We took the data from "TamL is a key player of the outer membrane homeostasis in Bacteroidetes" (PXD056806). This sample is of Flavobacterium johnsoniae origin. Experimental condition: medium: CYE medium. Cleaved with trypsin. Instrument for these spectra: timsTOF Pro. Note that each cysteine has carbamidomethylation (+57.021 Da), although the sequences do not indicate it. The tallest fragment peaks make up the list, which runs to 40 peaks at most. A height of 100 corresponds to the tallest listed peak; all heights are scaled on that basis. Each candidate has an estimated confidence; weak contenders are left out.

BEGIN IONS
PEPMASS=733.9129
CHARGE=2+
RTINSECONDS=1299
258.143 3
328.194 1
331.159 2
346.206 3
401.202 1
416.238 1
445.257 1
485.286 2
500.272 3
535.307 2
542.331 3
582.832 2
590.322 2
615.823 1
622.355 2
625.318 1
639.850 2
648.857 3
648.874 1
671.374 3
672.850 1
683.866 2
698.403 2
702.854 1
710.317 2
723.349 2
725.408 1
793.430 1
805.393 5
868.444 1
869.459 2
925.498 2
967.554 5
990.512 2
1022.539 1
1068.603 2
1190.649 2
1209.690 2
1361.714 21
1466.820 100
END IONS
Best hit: AVVETPKAEPVAQK
Conf.: confident
Precursor mass error: -1.9 ppm; Bond coverage: 9 of 13; Source protein: Dihydrolipoamide acetyltransferase component of pyruvate dehydrogenase complex (Fjoh_4988, A5F9X8); Species: Flavobacterium johnsoniae
Identified fragments:
ion	m/z
y2-NH3	258.143
y3	346.206
b5	500.272
y5	542.331
y11-H2O++	590.322
y12-H2O++	639.850
y12++	648.857
y6	671.374
y13++	698.403
b7	725.408
b9	925.498
y9	967.554
b10	1022.539
y10	1068.603
p	1466.820